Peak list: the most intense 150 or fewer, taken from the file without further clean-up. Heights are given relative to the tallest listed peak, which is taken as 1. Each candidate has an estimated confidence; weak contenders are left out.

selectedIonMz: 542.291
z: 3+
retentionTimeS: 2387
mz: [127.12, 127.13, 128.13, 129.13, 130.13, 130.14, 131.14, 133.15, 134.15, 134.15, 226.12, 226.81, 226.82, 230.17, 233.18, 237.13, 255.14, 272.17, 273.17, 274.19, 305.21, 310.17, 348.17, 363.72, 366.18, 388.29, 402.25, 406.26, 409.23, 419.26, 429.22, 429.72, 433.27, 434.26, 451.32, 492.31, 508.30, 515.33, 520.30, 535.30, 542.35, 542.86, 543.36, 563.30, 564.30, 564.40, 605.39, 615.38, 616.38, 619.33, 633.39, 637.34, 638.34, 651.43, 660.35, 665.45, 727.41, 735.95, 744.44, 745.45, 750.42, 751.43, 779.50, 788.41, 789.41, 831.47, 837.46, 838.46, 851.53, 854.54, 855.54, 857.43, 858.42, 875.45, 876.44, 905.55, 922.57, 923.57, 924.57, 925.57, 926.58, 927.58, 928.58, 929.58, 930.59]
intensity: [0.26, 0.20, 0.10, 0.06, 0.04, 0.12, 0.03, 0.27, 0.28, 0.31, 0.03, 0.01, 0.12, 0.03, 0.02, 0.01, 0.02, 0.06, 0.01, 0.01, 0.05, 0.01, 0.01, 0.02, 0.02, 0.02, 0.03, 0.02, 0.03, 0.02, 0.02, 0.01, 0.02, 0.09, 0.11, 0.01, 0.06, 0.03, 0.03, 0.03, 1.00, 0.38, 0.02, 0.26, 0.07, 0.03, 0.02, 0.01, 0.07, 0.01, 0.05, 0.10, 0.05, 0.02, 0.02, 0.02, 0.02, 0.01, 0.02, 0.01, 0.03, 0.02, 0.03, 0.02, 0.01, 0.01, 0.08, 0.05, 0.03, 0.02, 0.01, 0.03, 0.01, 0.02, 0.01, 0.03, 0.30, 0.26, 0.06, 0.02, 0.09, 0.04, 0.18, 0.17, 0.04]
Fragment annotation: 272.17: y2 +PR, 409.23: y3 +H, 508.30: y4 +V, 637.34: y5 +E, 750.42: y6 +I, 837.46: y7 +S, 434.26: b1 +(tmtpro)-E, 563.30: b2 +E, 660.35: b3 +P, 788.41: b4 +Q, 875.45: b5 +S, 255.14: y2-NH3, 619.33: y5-H2O, 310.17: y5-H2O++, 857.43: b5-H2O, 406.26: a1, 535.30: a2, 348.17: internal EVH-H2O, 366.18: internal EVH, 305.21: intact tag, 127.12: reporter, 127.13: reporter, 128.13: reporter, 129.13: reporter, 130.13: reporter, 130.14: reporter, 131.14: reporter, 133.15: reporter, 134.15: reporter, 134.15: reporter, 273.17: y2 iso1, 564.30: b2 iso1, 638.34: y5 iso1, 751.43: y6 iso1, 789.41: b4 iso1, 838.46: y7 iso1
Leading candidate: (tmtpro)-EEPQSIEVHPR (almost certain)
PTMs: a TMTpro tag on the N-terminus
Molecular formula: C64[13C]7H114N18[15N]2O23
Calculated monoisotopic mass: 1623.8541 Da
Share of listed intensity explained: 45%
Bonds covered: 9 of 10
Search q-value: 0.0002
Precursor neutral mass: 1623.851 Da

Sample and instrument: The peptides result from digestion with trypsin. Source instrument: Orbitrap Fusion Lumos.